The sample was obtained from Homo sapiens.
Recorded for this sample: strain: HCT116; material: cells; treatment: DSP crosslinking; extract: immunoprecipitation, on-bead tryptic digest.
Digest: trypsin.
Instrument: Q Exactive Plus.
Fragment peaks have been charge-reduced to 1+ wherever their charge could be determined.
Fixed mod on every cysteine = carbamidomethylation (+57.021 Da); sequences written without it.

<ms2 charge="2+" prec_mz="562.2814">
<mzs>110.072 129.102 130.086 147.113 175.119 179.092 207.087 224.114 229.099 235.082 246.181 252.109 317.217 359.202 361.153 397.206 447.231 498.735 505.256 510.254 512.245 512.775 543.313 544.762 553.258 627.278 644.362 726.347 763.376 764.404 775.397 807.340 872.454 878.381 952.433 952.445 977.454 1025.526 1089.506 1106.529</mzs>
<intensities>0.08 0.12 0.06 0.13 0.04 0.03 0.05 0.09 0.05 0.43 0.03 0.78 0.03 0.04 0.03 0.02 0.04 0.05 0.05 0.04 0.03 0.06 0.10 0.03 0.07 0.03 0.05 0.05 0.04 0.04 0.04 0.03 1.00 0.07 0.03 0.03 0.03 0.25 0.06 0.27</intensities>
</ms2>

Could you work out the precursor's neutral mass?
Evaluating 2 × (m/z − 1.00728) gives 1122.548 Da.

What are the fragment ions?
y1 = 147.113; y2 = 246.181; y3 = 317.217; y5 = 543.313; y6 = 644.362; y7 = 775.397; y8 = 872.454; y9²⁺ = 505.256; b2 = 252.109; b7 = 807.340; b8 = 878.381; b9 = 977.454; y1-H2O = 129.102; y1-NH3 = 130.086; b2-NH3 = 235.082; a2 = 224.114; internal PM = 229.099; internal PEAV = 397.206; internal PMTPEA = 627.278; Imm-H = 110.072

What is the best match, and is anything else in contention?
NHPMTPEAVK - 99%

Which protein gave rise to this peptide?
Peroxisomal multifunctional enzyme type 2 (HSD17B4, P51659), residues 261 to 270.